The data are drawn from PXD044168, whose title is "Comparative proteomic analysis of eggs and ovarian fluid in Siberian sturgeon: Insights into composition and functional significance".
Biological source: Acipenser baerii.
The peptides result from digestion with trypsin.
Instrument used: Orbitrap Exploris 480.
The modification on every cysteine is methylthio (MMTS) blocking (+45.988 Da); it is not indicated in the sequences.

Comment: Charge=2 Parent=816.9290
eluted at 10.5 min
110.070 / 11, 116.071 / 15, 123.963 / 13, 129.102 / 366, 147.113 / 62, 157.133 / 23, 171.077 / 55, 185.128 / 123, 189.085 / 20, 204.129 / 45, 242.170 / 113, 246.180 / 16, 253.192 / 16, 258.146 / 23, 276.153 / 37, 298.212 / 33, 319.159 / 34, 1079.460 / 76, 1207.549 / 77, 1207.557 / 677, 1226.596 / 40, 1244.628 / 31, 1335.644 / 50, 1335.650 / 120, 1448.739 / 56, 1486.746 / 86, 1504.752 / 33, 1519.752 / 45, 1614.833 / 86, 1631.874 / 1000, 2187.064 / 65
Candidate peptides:
1. IALKPSHSSEATIEK with a sodium ion in place of a proton (+21.982 Da) (unlocalised) - high
Precursor neutral mass: 1631.843 Da
Labelled peaks: imm(H) = 110.070, y1-H2O = 129.102, y1 = 147.113, a2 = 157.133, b2 = 185.128, y2-H2O = 258.146, y2 = 276.153, b3 = 298.212, y11 = 1207.557, b12-H2O = 1226.596, b12 = 1244.628, y12 = 1335.650, y13 = 1448.739, b14 = 1486.746, y14 = 1519.752